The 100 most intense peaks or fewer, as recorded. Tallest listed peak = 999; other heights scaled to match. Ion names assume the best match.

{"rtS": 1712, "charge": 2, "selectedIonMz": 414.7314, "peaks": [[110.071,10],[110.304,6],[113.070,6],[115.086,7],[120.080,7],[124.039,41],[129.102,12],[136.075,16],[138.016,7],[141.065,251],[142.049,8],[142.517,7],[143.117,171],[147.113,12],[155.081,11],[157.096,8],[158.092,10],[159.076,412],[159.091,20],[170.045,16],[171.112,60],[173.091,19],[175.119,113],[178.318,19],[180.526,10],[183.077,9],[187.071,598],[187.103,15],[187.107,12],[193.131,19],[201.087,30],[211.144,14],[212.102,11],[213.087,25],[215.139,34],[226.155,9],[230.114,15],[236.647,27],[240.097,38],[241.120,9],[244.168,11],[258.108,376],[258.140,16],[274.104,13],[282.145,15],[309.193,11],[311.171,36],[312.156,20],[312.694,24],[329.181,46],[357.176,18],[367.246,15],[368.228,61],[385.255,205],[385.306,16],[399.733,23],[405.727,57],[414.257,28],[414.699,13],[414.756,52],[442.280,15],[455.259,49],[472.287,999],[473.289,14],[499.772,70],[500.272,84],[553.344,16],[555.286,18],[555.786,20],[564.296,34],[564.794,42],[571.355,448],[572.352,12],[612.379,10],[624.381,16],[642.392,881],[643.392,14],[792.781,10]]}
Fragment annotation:
ion	m/z
y1	175.12
y3	385.26
y4	472.29
y4 2+	236.65
y5	571.36
y6	642.39
b2	187.07
b3	258.11
b4	357.18
y1-NH3	158.09
y3-H2O	367.25
y3-NH3	368.23
y4-NH3	455.26
y5-H2O	553.34
y6-H2O	624.38
y6-H2O 2+	312.69
b3-H2O	240.10
a2	159.08
a3	230.11
a4	329.18
precursor-H2O 2+	405.73
internal-AV-CO	143.12
internal-AV	171.11
internal-EA-CO	173.09
internal-EA-H2O	183.08
internal-VS	187.11
internal-EA	201.09
internal-PL	211.14
y4 13C	473.29
y6 13C	643.39
Call: GEAVSPLR
Posterior probability: 0.99
Theoretical neutral mass: 827.4501 Da | Error: -2.3 ppm | Backbone bonds with an ion: 5 of 7 | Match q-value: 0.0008 | Measured neutral mass: 827.448 Da

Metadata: The study's record names Yarrowia lipolytica and Rhodotorula toruloides. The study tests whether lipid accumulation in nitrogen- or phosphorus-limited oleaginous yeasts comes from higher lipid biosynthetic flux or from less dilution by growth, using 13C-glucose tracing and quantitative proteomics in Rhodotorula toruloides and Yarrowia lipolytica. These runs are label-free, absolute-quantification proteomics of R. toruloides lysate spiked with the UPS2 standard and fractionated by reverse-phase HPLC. The sample: strain: IFO0880; material: cells; method: label-free data-dependent acquisition, Orbitrap Fusion Lumos. The proteins were cleaved with trypsin. Spectra were acquired by HCD fragmentation.